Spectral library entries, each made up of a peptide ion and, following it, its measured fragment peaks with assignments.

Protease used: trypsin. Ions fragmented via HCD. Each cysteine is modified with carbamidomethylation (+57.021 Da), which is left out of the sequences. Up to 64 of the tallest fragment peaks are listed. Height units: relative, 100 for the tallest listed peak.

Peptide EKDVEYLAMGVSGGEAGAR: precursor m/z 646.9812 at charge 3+
159.1127 11 VS-CO internal
175.1198 12 y1
185.1436 8
187.1080 12 VS internal
200.1393 13
303.1766 10 y3
339.8017 10
374.2151 24 y4
560.2804 27 y6
617.3008 48 y7
624.7524 8
704.3340 100 y8
755.8875 11
803.3968 12 y9
843.4086 10 y10-NH3
860.4230 53 y10
948.4902 12
949.4747 13
991.4612 22 y11
1101.4991 9
1136.5345 18 b10
ID confidence: high

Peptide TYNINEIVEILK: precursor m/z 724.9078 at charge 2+
157.0979 5
159.0914 3
168.9556 3
183.1130 4
192.1013 4
200.1402 22 NI-CO internal
215.1398 5 EI-CO internal
227.1737 3 IL internal
228.1357 7 NI internal
229.4885 3
233.0902 3
233.1644 6
237.1238 100 a2
243.1358 5 EI internal
250.1190 27
260.1976 16 y2
261.1603 6
265.1184 32 b2
278.1129 18
349.2105 3
357.1776 11 INE internal
373.2827 10 y3
374.2395 4
379.1620 20 b3
391.1982 11
392.2020 12
455.2886 4 IVEI internal
471.2299 4
501.1567 8
502.3201 10 y4
568.2644 4
584.3143 6
585.2900 12
601.3941 12 y5
630.1993 6
650.3538 4
665.3669 5
698.3722 6
714.4742 7 y6
722.3750 4
766.4134 6
795.4224 4
796.4343 7
797.4388 9
812.4197 7
813.4044 3
843.5196 7 y7
878.4529 3
895.4539 10
908.4924 4
909.5035 5
957.5630 30 y8
1056.5922 4
1057.5940 8
1058.5818 12
1070.6511 16 y9
1071.6266 4
1168.6554 4
1170.6703 4
1171.6686 5
1184.6886 24 y10
ID confidence: high

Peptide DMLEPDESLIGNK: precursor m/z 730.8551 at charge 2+
159.0918 12
169.1342 12
171.0767 24
174.0882 6
175.1203 6
187.1448 5
197.1290 12
199.1819 9
201.1232 9 SL internal
202.0822 14
215.1398 14 LE-CO internal
216.0982 9
217.1342 23
219.0802 80 a2
233.1648 31
243.1351 31 LE internal
245.1300 10 ML internal
247.0754 99 b2
249.1590 5
261.1593 14 y2
278.1539 7
318.1773 19 y3
331.1420 8
342.1323 9 EPD internal
349.1526 21
360.1574 36 b3
379.2082 14
411.1548 6
429.1584 7 PDES internal
431.2633 11 y4
486.7527 25 y9++
514.2513 6
524.2366 8
542.2476 17 PDESL internal
562.7731 7
631.3798 11 y6
647.2836 7
655.3343 7 PDESLI internal
681.8231 8
713.3849 6
755.3506 10
760.4211 8 y7
861.4327 5
870.3788 10
875.4426 7 y8
887.3452 16
954.4921 6 y9-H2O
955.4802 6 y9-NH3
972.5037 100 y9
974.4821 7
998.4481 9
1000.4355 24
1003.5005 7
1083.5249 8 y10-H2O
1084.5508 6
1099.4905 9
1101.5403 19 y10
1113.5199 11
1118.5188 10
1119.5078 8
1200.5363 22 b11
1214.6185 10 y11
1265.5839 12
1266.5559 7
ID confidence: high

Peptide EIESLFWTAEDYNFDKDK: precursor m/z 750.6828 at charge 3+
159.0920 41 imm. W
171.0770 9
171.1126 8
173.0923 11 TA internal
173.1288 13 SL-CO internal
175.0873 24
175.1196 8
197.1288 72
199.0715 25 ES-H2O internal
201.1233 10 SL internal
212.1032 6
214.1554 11
215.1394 100 a2
217.0815 12 ES internal
225.1238 31 b2-H2O
226.1230 6
233.1645 9 LF-CO internal
243.1348 14 b2
261.1607 6 LF internal
262.1469 16
286.1406 6
288.1356 9 WT internal
306.1609 18 FW-CO internal
312.1566 17 IES-H2O internal
322.1874 6
330.1682 10 IES internal
334.1551 17 FW internal
354.1663 13 b3-H2O
390.2338 13 y3
423.1888 24
435.2041 6 FWT internal
441.1997 17 b4-H2O
462.2311 8
505.2612 11 y4
536.2721 10
576.2768 8
593.3056 7
616.3096 10
617.2995 8
622.7744 9 y10++
633.2988 40
634.3134 20 y5-H2O
652.3271 9 y5
673.2963 13 y11++
729.3928 10
732.3694 20
757.8306 10 y12-NH3++
766.3594 26 y6
766.8398 15
803.4012 8
807.4222 7
839.8776 8 y13++
840.3763 15 y13++ isotope
890.4370 15
929.4432 21 y7
1027.4348 6 y8-NH3
1044.4583 20 y8
1079.5670 6
1173.5070 24 y9
1244.5468 37 y10
1328.5765 6 y11-NH3
1345.5959 46 y11
1531.6672 16 y12
1532.6829 19 y12 isotope
ID confidence: high